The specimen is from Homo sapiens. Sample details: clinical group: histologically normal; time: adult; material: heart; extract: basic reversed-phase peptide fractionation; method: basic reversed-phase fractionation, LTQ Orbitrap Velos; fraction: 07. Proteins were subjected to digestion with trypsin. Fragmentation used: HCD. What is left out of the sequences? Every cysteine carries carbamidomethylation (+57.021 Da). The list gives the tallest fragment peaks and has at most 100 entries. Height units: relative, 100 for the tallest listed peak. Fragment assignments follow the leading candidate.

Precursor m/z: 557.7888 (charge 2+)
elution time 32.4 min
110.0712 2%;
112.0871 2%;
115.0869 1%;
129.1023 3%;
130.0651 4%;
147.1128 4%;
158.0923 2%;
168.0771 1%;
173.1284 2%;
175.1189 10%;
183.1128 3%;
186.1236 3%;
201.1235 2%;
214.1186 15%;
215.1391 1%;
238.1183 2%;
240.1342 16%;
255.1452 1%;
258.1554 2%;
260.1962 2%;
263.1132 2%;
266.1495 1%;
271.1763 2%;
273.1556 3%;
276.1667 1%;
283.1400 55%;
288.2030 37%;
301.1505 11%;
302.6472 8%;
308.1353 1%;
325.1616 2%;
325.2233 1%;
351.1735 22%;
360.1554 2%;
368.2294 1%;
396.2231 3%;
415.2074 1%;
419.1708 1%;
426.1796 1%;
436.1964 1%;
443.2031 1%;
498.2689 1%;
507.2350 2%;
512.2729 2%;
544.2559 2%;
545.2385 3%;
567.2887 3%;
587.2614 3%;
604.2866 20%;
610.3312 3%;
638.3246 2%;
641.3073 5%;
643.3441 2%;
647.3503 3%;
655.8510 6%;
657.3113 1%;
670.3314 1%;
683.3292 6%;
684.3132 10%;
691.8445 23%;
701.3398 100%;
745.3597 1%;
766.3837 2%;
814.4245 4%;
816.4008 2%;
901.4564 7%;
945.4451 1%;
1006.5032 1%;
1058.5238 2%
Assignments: 175.1189 (y1 +R), 276.1667 (y2 +T), 436.1964 (y3 +C), 507.2350 (y4 +A), 604.2866 (y5 +P), 302.6472 (y5 2+), 701.3398 (y6 +P), 351.1735 (y6 2+), 814.4245 (y7 +L), 901.4564 (y8 +S), 214.1186 (b2 +[+43.0058]-GL), 301.1505 (b3 +S), 158.0923 (y1-NH3), 258.1554 (y2-H2O), 419.1708 (y3-NH3), 587.2614 (y5-NH3), 683.3292 (y6-H2O), 684.3132 (y6-NH3), 283.1400 (b3-H2O), 396.2231 (b4-H2O), 186.1236 (a2), 273.1556 (a3), 173.1284 (int. LS-CO), 183.1128 (int. LS-H2O), 201.1235 (int. LS), 266.1495 (int. PPA), 426.1796 (int. PPAC), 112.0871 (imm R-NH3)
Peptide call: [+43.0058]-GLSLPPACTR - 99%
Mods: carbamylation on the N-terminus; Neutral mass: 1113.563 Da